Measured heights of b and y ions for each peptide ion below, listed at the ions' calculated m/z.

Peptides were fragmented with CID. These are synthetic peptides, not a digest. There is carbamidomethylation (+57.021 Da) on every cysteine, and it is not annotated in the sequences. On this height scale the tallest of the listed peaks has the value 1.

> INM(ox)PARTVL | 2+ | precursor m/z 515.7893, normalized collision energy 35
228.134   0.01 (b2), 375.170   0.03 (b3), 402.226   0.03 (y7++), 450.242   0.09 (b8++), 459.247   0.02 (y8++),
488.319   1.00 (y4), 656.409   0.07 (y6), 803.444   0.03 (y7)

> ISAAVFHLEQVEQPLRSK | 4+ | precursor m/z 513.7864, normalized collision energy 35
201.123   0.04 (b2), 537.626   0.04 (y13+++), 570.649   0.07 (y14+++), 594.328   0.14 (y15+++), 600.383   0.02 (y5),
618.007   1.00 (y16+++), 647.018   0.90 (y17+++), 663.872   0.01 (y11++), 732.402   0.02 (y12++), 805.936   0.03 (y13++)

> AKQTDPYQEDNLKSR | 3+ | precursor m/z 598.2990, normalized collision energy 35
175.119   0.04 (y1), 200.139   0.07 (b2), 215.126   0.03 (b4++), 252.169   0.02 (y4++), 262.151   0.29 (y2),
272.640   0.04 (b5++), 309.190   0.09 (y5++), 321.166   0.03 (b6++), 328.198   0.09 (b3), 366.704   0.06 (y6++),
390.246   0.08 (y3), 402.698   0.14 (b7++), 429.246   0.14 (b4), 431.225   0.11 (y7++), 466.727   0.39 (b8++),
495.254   0.23 (y8++), 503.330   0.05 (y4), 531.249   0.35 (b9++), 544.273   1.00 (b5), 576.786   0.82 (y9++),
588.762   0.18 (b10++), 617.373   0.54 (y5), 625.312   0.96 (y10++), 641.325   0.07 (b6), 645.784   0.29 (b11++),
682.826   0.33 (y11++), 702.326   0.10 (b12++), 732.400   0.53 (y6), 733.350   0.45 (y12++), 766.373   0.21 (b13++),
797.379   0.26 (y13++), 804.389   0.35 (b7), 809.889   0.08 (b14++), 861.442   0.55 (y7), 932.447   0.16 (b8),
989.501   0.18 (y8), 1061.490   0.03 (b9), 1176.517   0.05 (b10), 1249.617   0.02 (y10), 1290.560   0.01 (b11)

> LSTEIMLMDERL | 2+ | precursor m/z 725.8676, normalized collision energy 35
288.203   0.07 (y2), 302.171   0.01 (b3), 388.702   0.01 (y6++), 417.246   0.27 (y3), 431.214   0.11 (b4),
454.222   0.02 (y7++), 510.764   0.04 (y8++), 532.273   0.62 (y4), 544.298   0.25 (b5), 575.286   0.02 (y9++),
625.810   0.12 (y10++), 660.320   0.73 (b11++), 663.313   0.84 (y5), 669.326   0.36 (y11++), 675.338   0.26 (b6),
776.397   0.68 (y6), 788.422   0.28 (b7), 907.438   1.00 (y7), 919.463   0.24 (b8), 1020.522   0.31 (y8),
1034.490   0.12 (b9), 1149.564   0.07 (y9), 1163.532   0.07 (b10), 1250.612   0.08 (y10), 1319.633   0.01 (b11),
1337.644   0.02 (y11)

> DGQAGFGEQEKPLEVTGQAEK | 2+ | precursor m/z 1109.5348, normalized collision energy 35
347.193   0.02 (y3), 532.273   0.05 (y5), 576.241   0.02 (b6), 633.320   0.12 (y6), 732.389   0.10 (y7),
762.305   0.03 (b8), 821.918   0.05 (y15++), 843.902   0.01 (b16++), 861.431   0.07 (y8), 872.413   0.02 (b17++),
890.364   0.02 (b9), 895.452   0.07 (y16++), 923.963   0.22 (y17++), 959.481   0.18 (y18++), 971.961   0.03 (b19++),
974.515   0.02 (y9), 1019.406   0.09 (b10), 1023.511   0.02 (y19++), 1036.482   0.04 (b20++), 1052.021   1.00 (y20++),
1071.568   0.62 (y10), 1147.501   0.04 (b11), 1199.663   0.18 (y11), 1328.706   0.06 (y12), 1357.638   0.03 (b13),
1456.764   0.06 (y13), 1486.681   0.05 (b14), 1585.807   0.10 (y14), 1642.828   0.11 (y15), 1686.797   0.03 (b16),
1789.897   0.01 (y16), 1846.918   0.03 (y17), 1871.877   0.03 (b18), 1942.914   0.01 (b19)

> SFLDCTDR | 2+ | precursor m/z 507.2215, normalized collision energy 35
175.119   0.01 (y1), 235.108   0.42 (b2), 290.146   0.02 (y2), 348.192   0.17 (b3), 390.171   0.39 (y6++),
391.194   0.07 (y3), 463.219   0.13 (b4), 551.224   0.17 (y4), 623.249   0.02 (b5), 666.251   0.79 (y5),
724.297   0.01 (b6), 779.335   1.00 (y6), 839.324   0.02 (b7)

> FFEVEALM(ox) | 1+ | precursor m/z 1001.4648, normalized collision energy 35
295.144   0.01 (b2), 350.174   0.03 (y3), 424.187   0.06 (b3), 479.217   0.09 (y4), 523.255   0.06 (b4),
578.285   0.08 (y5), 652.298   0.12 (b5), 707.328   0.13 (y6), 723.335   0.46 (b6), 836.419   1.00 (b7)

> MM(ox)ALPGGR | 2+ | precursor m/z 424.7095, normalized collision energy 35
193.611   0.01 (y4++), 279.083   0.23 (b2), 285.672   0.02 (y6++), 289.162   0.02 (y3), 350.120   0.28 (b3),
359.189   0.17 (y7++), 386.215   0.93 (y4), 463.204   0.35 (b4), 499.299   0.18 (y5), 570.336   1.00 (y6),
717.371   0.07 (y7)

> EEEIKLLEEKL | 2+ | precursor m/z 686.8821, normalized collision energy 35
260.197   0.20 (y2), 315.161   0.02 (b5++), 371.703   0.04 (b6++), 372.729   0.02 (y6++), 388.135   0.33 (b3),
389.239   0.06 (y3), 428.245   0.03 (b7++), 436.776   0.03 (y7++), 493.318   0.07 (y8++), 501.219   0.35 (b4),
518.282   0.02 (y4), 557.287   0.18 (b9++), 557.840   0.07 (y9++), 621.335   0.82 (b10++), 622.361   0.60 (y10++),
629.314   0.15 (b5), 631.366   0.10 (y5), 742.398   0.02 (b6), 744.450   0.04 (y6), 855.482   0.06 (b7),
872.545   0.34 (y7), 984.525   0.05 (b8), 985.629   0.65 (y8), 1113.567   1.00 (b9), 1114.672   0.53 (y9),
1241.662   0.02 (b10)

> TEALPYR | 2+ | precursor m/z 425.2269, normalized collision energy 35
231.098   0.52 (b2), 302.135   0.26 (b3), 310.182   0.02 (y5++), 415.219   0.23 (b4), 435.235   0.56 (y3),
548.319   0.22 (y4), 619.356   1.00 (y5)

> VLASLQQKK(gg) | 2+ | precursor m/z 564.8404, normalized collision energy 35
213.160   0.29 (b2), 261.156   0.20 (y1), 284.197   0.15 (b3), 323.188   0.01 (y4++), 371.229   0.10 (b4),
379.730   0.05 (y5++), 389.251   0.21 (y2), 423.246   0.06 (y6++), 458.764   1.00 (y7++), 484.313   0.17 (b5),
515.306   0.35 (y8++), 517.309   0.29 (y3), 612.372   0.13 (b6), 645.368   0.52 (y4), 740.430   0.09 (b7),
758.452   0.25 (y5), 845.484   0.57 (y6), 868.525   0.17 (b8), 916.521   0.54 (y7), 1029.605   0.01 (y8)

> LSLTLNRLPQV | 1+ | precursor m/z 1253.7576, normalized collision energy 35
415.255   0.02 (b4), 456.282   0.02 (y4), 528.339   0.02 (b5), 612.383   0.05 (y5), 642.382   0.02 (b6),
726.426   0.05 (y6), 798.483   1.00 (b7), 839.510   0.08 (y7), 911.567   0.41 (b8), 940.557   0.05 (y8),
1008.620   0.02 (b9), 1053.641   0.07 (y9), 1136.679   0.38 (b10), 1140.674   0.04 (y10)

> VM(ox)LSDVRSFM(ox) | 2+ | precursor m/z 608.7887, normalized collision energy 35
247.111   0.34 (b2), 313.122   0.05 (y2), 360.195   0.17 (b3), 400.154   0.04 (y3), 429.195   0.03 (y7++),
447.227   0.06 (b4), 485.737   0.02 (y8++), 526.266   0.10 (b9++), 556.255   0.23 (y4), 559.254   0.18 (y9++),
562.254   0.16 (b5), 655.323   0.27 (y5), 661.323   0.07 (b6), 770.350   0.25 (y6), 817.424   0.08 (b7),
857.382   0.56 (y7), 904.456   0.07 (b8), 970.466   1.00 (y8), 1051.524   0.37 (b9), 1117.502   0.01 (y9)